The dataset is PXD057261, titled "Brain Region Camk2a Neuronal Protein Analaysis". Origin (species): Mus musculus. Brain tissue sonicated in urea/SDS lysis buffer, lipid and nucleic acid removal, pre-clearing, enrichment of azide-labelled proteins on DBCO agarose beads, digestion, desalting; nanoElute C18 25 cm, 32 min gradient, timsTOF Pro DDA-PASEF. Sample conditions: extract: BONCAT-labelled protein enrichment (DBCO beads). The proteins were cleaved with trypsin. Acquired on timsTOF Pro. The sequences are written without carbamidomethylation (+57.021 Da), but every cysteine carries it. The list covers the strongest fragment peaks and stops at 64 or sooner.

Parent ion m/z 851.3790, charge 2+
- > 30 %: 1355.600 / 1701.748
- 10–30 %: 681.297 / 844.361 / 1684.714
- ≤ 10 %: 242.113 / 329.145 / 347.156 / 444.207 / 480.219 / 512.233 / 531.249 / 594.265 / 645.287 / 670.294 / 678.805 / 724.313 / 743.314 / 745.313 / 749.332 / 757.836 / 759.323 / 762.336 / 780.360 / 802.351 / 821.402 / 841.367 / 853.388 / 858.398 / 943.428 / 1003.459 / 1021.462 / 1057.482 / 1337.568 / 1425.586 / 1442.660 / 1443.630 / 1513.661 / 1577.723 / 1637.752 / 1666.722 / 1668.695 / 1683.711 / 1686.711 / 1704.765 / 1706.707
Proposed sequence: STASPSNNVYSGGSM(ox)AR - 99%
Theoretical neutral mass: 1700.7424 Da | Mass error: +0.6 ppm | Bonds covered: 11 of 16 | Protein: Serine/threonine-protein kinase MARK1 (Mark1, Q8VHJ5) | Protein positions: 485-501 | Order taken from the database: S1-T2, S14-R17
Ions assigned: 242.113 [b3-H2O], 329.145 [b4-H2O], 347.156 [b4], 444.207 [b5], 480.219 [y4], 531.249 [b6], 594.265 [y6], 645.287 [b7], 681.297 [y7], 759.323 [b8], 780.360 [y8-CH4SO], 841.367 [b9-NH3], 844.361 [y8], 858.398 [b9], 943.428 [y9], 1003.459 [b10-H2O], 1021.462 [b10], 1057.482 [y10], 1337.568 [y13-H2O], 1355.600 [y13], 1425.586 [y14-NH3], 1442.660 [y14], 1513.661 [y15], 1701.748 [p]